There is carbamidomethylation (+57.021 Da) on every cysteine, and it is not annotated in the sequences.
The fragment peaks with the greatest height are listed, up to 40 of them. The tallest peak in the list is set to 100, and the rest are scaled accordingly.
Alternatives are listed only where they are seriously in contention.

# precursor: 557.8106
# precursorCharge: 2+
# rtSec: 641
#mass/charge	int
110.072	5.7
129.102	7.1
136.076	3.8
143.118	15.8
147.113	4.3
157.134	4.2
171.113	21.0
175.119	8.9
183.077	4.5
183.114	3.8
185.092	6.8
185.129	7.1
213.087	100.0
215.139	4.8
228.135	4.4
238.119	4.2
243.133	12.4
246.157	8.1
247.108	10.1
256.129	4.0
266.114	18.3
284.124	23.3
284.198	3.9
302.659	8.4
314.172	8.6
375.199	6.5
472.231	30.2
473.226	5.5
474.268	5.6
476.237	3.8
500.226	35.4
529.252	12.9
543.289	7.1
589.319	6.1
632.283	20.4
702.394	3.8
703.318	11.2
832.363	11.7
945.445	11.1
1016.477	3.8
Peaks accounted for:
129.102 → y(1)-H2O
147.113 → y(1)
228.135 → b(2)
476.237 → y(4)
589.319 → y(5)
702.394 → y(6)
Sequence: LNNAILAEEK
Reliability: 90%
Next best: none in contention
Mods: none; Formula: C48H83N13O17; Protein's organism: Brachypodium distachyon

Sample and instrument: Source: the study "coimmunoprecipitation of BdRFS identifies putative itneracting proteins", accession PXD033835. Taxon: Brachypodium distachyon. Recorded for this sample: material: leaf; health: healthy; extract: co-immunoprecipitation eluate, in-gel trypsin digest. Enzyme: trypsin. Fragmentation: HCD; instrument: Q Exactive HF.